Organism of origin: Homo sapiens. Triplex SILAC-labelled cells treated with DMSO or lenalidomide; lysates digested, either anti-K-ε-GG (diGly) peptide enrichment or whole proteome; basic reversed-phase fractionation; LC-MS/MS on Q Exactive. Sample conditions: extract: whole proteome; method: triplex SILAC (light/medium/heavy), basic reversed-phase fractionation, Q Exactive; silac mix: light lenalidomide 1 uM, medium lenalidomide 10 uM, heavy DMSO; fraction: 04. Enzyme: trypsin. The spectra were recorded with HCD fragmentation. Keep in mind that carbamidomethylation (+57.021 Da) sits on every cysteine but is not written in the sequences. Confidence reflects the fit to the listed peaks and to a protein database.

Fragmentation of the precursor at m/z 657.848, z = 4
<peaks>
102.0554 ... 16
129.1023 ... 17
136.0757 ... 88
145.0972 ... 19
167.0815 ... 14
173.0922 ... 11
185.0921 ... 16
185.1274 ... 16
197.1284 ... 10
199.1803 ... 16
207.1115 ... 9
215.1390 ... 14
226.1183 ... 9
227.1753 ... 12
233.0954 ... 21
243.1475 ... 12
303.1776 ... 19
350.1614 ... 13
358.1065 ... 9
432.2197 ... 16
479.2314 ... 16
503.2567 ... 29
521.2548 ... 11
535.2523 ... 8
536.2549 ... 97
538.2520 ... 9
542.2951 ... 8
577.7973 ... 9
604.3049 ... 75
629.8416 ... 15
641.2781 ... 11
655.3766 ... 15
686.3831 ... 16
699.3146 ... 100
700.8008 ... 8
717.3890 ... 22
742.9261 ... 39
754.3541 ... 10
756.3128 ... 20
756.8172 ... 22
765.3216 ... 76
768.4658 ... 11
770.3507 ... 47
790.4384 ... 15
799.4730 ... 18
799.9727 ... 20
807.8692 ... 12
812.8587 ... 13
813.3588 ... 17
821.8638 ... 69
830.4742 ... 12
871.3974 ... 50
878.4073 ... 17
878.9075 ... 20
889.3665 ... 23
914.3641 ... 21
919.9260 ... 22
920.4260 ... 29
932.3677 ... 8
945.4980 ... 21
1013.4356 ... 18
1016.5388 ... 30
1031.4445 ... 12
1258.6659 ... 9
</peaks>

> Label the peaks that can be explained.
303.1776 is y2 +QR | 432.2197 is y3 +E | 503.2567 is y4 +A | 604.3049 is y5 +T | 717.3890 is y6 +L | 830.4742 is y7 +L | 945.4980 is y8 +D | 1016.5388 is y9 +A | 1258.6659 is y11 +NK | 629.8416 is y11^2 | 686.3831 is y12^2 +I | 742.9261 is y13^2 +L | 799.4730 is y14^2 +I | 1031.4445 is b9 | 358.1065 is b3-18 | 914.3641 is b8-18 | 1013.4356 is b9-18 | 102.0554 is a1 | 233.0954 is a2 | 799.9727 is y14^2 iso1

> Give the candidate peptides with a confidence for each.
- EMDANKENVILINKADLLTAEQR [almost certain, 99%]

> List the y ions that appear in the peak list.
y2, y3, y4, y5, y6, y7, y8, y9, y11, y12, y13 and y14.

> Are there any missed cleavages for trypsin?
2, on the C-terminal side of K6 and K14.

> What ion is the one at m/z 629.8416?
m/z 629.8416 corresponds to y11^2, i.e. the last 11 residues (NKADLLTAEQR), charge 2+.

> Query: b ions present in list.
b9.